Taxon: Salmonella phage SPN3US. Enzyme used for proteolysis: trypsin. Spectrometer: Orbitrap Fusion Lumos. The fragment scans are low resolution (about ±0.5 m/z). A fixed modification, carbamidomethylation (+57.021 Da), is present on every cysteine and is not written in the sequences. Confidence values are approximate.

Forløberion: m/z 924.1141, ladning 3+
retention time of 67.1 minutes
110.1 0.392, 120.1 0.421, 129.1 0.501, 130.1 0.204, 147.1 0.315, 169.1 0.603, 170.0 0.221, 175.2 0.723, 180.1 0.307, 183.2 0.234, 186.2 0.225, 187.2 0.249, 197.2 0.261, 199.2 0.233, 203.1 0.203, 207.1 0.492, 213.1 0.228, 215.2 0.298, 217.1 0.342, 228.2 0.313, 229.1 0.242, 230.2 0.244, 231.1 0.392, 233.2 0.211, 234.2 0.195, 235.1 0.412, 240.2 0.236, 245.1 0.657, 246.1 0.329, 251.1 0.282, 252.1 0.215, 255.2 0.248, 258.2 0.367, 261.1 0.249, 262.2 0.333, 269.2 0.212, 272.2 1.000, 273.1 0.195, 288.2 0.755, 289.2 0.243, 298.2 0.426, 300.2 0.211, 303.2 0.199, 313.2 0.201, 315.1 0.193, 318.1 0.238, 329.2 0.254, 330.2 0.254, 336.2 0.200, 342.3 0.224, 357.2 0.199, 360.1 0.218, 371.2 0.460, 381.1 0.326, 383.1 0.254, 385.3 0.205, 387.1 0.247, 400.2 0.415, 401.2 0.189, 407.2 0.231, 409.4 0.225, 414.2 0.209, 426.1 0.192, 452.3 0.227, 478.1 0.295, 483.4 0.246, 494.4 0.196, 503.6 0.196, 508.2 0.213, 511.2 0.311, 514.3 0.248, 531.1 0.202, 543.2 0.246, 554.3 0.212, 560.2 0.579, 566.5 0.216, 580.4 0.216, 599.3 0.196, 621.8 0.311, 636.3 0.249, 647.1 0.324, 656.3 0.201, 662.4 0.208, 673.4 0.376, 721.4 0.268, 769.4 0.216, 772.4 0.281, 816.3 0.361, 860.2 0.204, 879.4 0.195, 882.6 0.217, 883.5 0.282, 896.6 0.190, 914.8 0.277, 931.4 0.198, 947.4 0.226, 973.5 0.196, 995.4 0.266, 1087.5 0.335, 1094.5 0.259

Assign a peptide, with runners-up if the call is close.
SFTCPLCHQPLTQINNSVICPQR [99%]

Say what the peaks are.
imm(H)	110.1
imm(F)	120.1
y1	175.2
a2	207.1
b2-H2O	217.1
b2	235.1
y2	303.2
b3	336.2
y3	400.2
b4-H2O	478.1
y4-NH3	543.2
y4	560.2
b9++	566.5
y5	673.4
y6 or y13++	772.4
y8	973.5
y9	1087.5

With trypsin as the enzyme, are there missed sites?
No, none.

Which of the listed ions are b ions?
b2, b3 and b9.